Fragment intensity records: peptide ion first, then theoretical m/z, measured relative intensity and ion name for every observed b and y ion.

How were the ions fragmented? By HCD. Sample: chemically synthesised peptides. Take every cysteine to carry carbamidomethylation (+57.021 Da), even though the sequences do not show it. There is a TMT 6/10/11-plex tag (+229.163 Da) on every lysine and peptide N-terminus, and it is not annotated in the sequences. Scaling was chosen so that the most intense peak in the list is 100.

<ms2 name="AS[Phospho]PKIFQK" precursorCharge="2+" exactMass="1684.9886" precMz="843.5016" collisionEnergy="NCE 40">
<Mz>1218.797 1121.745 764.487 651.403 609.902 504.334 468.206 376.276 301.207</Mz>
<rel_int>35 7 30 50 100 29 10 84 42</rel_int>
<ion>"y6" "y5" "y4" "y3" "y6(2+)" "y2" "b2" "y1" "b1"</ion>
</ms2>

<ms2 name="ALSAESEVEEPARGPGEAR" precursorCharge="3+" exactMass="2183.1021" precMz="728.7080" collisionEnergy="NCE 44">
<Mz>1274.631 1145.589 1016.546 1005.503 969.984 942.458 917.478 910.485 885.916 842.400 788.435 742.360 701.403 698.844 634.323 586.294 572.361 529.273 520.268 501.323 455.746 432.220 414.291 375.199 371.701 301.207 246.156 175.119</Mz>
<rel_int>3 7 9 5 1 3 47 4 3 2 36 5 59 1 6 47 47 19 9 51 30 3 40 2 2 71 100 71</rel_int>
<ion>"b10" "b9" "b8" "b18(2+)" "b17(2+)" "y18(2+)" "b7" "y9" "y17(2+)" "y16(2+)" "b6" "y14(2+)" "b5" "y13(2+)" "y12(2+)" "y6" "b4" "y5" "y10(2+)" "b3" "y9(2+)" "y4" "b2" "y3" "y7(2+)" "b1" "y2" "y1"</ion>
</ms2>

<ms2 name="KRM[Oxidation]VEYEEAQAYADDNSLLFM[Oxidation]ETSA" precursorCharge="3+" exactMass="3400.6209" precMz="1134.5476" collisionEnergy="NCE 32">
<Mz>1424.715 1351.181 1294.639 1238.097 1194.581 1137.559 1080.046 1022.532 987.014 905.482 869.964 805.934 770.416 705.894 701.281 641.373 587.428 559.841 554.213 407.177 278.135 177.087</Mz>
<rel_int>18 74 72 61 34 53 60 40 74 100 100 30 31 18 22 4 5 11 18 10 11 22</rel_int>
<ion>"b20(2+)" "b19(2+)" "b18(2+)" "b17(2+)" "b16(2+)" "b15(2+)" "b14(2+)" "b13(2+)" "b12(2+)" "b11(2+)" "b10(2+)" "b9(2+)" "b8(2+)" "b7(2+)" "y6" "b6(2+)" "b1" "b5(2+)" "y5" "y4" "y3" "y2"</ion>
</ms2>

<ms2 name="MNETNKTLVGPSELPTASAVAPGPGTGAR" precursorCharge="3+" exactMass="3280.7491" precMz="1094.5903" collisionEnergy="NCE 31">
<Mz>1973.078 1891.987 1792.919 1735.897 1551.812 1546.866 1489.845 1461.280 1422.770 1390.776 1339.737 1309.686 1285.699 1277.692 1250.180 1212.633 1200.646 1176.645 1165.127 1121.611 1111.585 1086.093 1040.548 1035.569 987.043 953.516 930.500 896.963 882.479 868.452 865.979 783.411 773.937 745.426 712.374 695.892 655.347 639.350 604.296 588.826 558.299 361.211 175.119</Mz>
<rel_int>2 3 14 7 2 6 12 4 12 8 5 95 22 3 17 9 12 3 10 12 8 9 16 4 100 10 73 4 12 2 10 21 33 68 39 37 5 14 3 5 2 3 1</rel_int>
<ion>"b14" "y21" "y20" "y19" "y17" "b10" "b9" "y28(2+)" "y16" "b8" "y26(2+)" "y15" "b21(2+)" "b7" "b20(2+)" "y14" "b19(2+)" "b6" "b18(2+)" "b17(2+)" "y13" "b16(2+)" "y12" "b15(2+)" "b14(2+)" "y11" "b13(2+)" "y20(2+)" "y10" "y19(2+)" "b12(2+)" "y9" "b10(2+)" "b9(2+)" "y8" "b8(2+)" "y15(2+)" "b7(2+)" "b3" "b6(2+)" "y6" "b1" "y1"</ion>
</ms2>

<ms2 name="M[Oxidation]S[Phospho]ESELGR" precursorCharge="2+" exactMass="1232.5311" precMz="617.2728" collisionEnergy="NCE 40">
<Mz>889.321 857.340 690.342 561.299 474.267 377.206 345.224 232.140 175.119</Mz>
<rel_int>4 7 34 47 15 9 84 22 100</rel_int>
<ion>"b5" "y7" "y6" "y5" "y4" "b1" "y3" "y2" "y1"</ion>
</ms2>

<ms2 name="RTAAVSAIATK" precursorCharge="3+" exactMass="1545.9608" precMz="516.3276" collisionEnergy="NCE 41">
<Mz>999.615 886.531 819.514 815.494 732.482 728.462 661.445 629.393 558.356 548.361 535.830 500.311 495.313 477.323 443.769 408.250 376.276 364.734 315.200 279.682 244.163 239.165 193.639</Mz>
<rel_int>5 33 7 21 6 8 20 19 8 100 5 11 2 67 43 60 48 14 16 4 4 2 2</rel_int>
<ion>"b8" "b7" "y6" "b6" "y5" "b5" "y4" "b4" "b3" "y3" "b9(2+)" "b8(2+)" "y8(2+)" "y2" "b7(2+)" "b6(2+)" "y1" "b5(2+)" "b4(2+)" "b3(2+)" "b2(2+)" "y2(2+)" "b1(2+)"</ion>
</ms2>

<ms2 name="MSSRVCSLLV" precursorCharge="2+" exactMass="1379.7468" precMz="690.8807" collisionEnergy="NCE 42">
<Mz>1150.591 1037.507 691.376 632.341 591.317 575.799 535.275 519.257 475.741 448.243 395.726 361.211 231.170 118.086</Mz>
<rel_int>8 14 100 20 6 51 37 71 25 42 11 60 57 12</rel_int>
<ion>"b8" "b7" "b4" "b9(2+)" "y5" "b8(2+)" "b3" "b7(2+)" "b6(2+)" "b2" "b5(2+)" "b1" "y2" "y1"</ion>
</ms2>

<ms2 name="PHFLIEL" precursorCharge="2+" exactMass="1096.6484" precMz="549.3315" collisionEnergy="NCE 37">
<Mz>966.561 837.518 724.434 611.350 483.784 464.282 419.263 374.229 362.721 261.145 132.102</Mz>
<rel_int>3 9 59 74 3 100 7 1 55 3 11</rel_int>
<ion>"b6" "b5" "b4" "b3" "b6(2+)" "b2" "b5(2+)" "y3" "b4(2+)" "y2" "y1"</ion>
</ms2>

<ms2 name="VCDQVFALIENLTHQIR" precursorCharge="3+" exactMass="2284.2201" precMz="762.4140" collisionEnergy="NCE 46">
<Mz>1454.811 1307.743 1236.706 1162.613 1123.622 1049.529 1010.538 978.492 881.495 831.423 777.444 767.452 732.355 654.368 604.296 553.320 489.269 416.262 329.239 327.688 288.203 277.164 175.119</Mz>
<rel_int>1 3 3 3 8 19 15 24 13 67 2 6 100 14 75 14 17 8 19 1 6 2 15</rel_int>
<ion>"y12" "y11" "y10" "b8" "y9" "b7" "y8" "b6" "y7" "b5" "y13(2+)" "y6" "b4" "y5" "b3" "y4" "b2" "y3" "b1" "y5(2+)" "y2" "y4(2+)" "y1"</ion>
</ms2>

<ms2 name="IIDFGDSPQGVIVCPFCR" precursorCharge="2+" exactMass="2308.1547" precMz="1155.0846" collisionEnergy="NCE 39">
<Mz>1738.804 1591.736 1471.799 1419.687 1358.715 1332.655 1259.647 1202.625 1107.544 1050.522 977.514 951.454 890.482 838.370 775.455 739.301 718.434 579.271 571.365 456.338 343.254 175.119</Mz>
<rel_int>12 10 5 59 10 22 10 6 7 5 23 15 52 9 5 16 10 24 100 24 72 14</rel_int>
<ion>"y15" "y14" "b12" "y12" "b11" "y11" "b10" "b9" "y9" "y8" "b7" "y7" "b6" "y6" "b5" "y5" "b4" "y4" "b3" "b2" "b1" "y1"</ion>
</ms2>